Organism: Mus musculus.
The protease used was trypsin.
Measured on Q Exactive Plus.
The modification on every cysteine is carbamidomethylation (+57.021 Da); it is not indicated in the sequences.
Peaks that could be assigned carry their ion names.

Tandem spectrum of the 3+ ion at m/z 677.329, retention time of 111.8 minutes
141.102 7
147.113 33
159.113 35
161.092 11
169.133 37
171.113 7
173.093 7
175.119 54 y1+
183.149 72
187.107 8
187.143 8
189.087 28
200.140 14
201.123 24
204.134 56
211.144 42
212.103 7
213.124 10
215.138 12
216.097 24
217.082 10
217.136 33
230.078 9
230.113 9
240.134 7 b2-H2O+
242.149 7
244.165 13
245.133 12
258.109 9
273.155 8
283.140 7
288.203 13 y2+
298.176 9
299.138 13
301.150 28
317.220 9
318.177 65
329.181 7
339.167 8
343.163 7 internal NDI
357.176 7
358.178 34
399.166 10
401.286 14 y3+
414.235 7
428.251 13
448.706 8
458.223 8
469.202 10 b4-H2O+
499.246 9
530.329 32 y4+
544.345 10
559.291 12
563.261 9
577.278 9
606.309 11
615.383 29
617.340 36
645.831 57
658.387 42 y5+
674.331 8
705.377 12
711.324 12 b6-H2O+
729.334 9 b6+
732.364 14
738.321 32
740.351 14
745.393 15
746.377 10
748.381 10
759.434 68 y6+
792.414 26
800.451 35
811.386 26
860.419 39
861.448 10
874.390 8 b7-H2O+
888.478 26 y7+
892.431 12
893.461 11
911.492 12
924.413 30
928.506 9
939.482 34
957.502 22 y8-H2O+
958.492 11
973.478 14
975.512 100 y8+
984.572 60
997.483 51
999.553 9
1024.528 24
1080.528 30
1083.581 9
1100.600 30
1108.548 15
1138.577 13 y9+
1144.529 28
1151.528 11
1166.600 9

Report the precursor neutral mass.
Subtract 1.00728 from the m/z and multiply the result by 3: 2028.965 Da.

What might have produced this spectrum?
  EKNDIEYYSETQELLR [very strong]
Likely interfering peptide: TSSVTLQTITAQNAAVQAVK/3 at m/z 677.70, with 147.11 is y1+, 189.09 is b2+, 317.22 is y3+, 544.35 is y5+, 615.38 is y6+, 999.55 is y10+, 1100.60 is y11+